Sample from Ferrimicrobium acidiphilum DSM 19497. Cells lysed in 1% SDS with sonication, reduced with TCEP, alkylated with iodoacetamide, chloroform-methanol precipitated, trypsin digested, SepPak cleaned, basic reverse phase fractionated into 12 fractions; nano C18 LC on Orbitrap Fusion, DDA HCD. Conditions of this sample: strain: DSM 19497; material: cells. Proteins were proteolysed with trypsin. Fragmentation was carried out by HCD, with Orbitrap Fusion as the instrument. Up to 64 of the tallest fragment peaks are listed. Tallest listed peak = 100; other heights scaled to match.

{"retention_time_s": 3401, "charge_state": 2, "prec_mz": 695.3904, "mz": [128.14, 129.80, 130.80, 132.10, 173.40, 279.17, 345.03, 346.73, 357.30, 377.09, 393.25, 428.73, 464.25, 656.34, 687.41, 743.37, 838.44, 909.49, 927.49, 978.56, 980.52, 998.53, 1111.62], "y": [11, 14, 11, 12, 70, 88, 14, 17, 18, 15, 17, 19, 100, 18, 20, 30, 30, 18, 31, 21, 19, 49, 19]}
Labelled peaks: 132.10 [y1 +L]; 279.17 [y2 +F]; 656.34 [b7]; 743.37 [b8 +S]; 927.49 [b10 +IA]; 998.53 [b11 +A]; 1111.62 [b12 +L]; 838.44 [b9-H2O]; 909.49 [b10-H2O]; 980.52 [b11-H2O]
ID: SALQNAASIAALFL
Chance of being right: 0.90
Mods: none | Molecular formula: C63H104N16O19 | Calculated monoisotopic mass: 1388.7664 Da | Error: -0.1 ppm | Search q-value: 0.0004 | Protein match: Chaperonin GroEL (groL2, A0A0D8FWT3) | Measured neutral mass: 1388.766 Da | Stretches of unproven order: S1-A7, I9-A10